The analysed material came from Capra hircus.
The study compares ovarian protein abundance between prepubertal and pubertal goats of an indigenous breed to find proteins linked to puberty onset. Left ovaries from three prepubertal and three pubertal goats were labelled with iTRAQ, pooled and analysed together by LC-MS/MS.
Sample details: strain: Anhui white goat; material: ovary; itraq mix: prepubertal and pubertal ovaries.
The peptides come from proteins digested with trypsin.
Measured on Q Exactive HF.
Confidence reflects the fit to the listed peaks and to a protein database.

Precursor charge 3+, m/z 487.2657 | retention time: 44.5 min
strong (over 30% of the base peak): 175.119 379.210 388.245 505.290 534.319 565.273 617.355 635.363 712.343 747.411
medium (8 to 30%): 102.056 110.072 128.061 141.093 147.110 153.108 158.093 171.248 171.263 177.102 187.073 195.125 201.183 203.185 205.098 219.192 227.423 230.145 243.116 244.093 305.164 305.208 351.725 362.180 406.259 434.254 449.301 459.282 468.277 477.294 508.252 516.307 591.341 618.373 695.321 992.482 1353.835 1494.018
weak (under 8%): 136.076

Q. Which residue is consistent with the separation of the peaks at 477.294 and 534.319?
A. The spacing comes out at 57.025. That corresponds to glycine (G), residue mass 57.021.

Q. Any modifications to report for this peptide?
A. Yes. Modification(s): an iTRAQ 8-plex tag on the N-terminus.

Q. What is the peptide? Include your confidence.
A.
- [iTRAQ8plex]-TAGTLFGEGFR 99%

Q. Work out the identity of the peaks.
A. 565.273 (y5) | 712.343 (y6) | 617.355 (b4-H2O) | 175.119 (y1) | 379.210 (y3) | 534.319 (b3) | 635.363 (b4) | 477.294 (b2) | 406.259 (b1) | 158.093 (y1-NH3) | 459.282 (b2-H2O) | 205.098 (FG internal) | 102.056 (immonium E) | 177.102 (FG-CO internal) | 362.180 (y3-NH3) | 516.307 (b3-H2O) | 305.164 (y2-NH3) | 508.252 (y4) | 695.321 (y6-NH3) | 187.073 (GE internal) | 244.093 (GEG internal) | 449.301 (a2)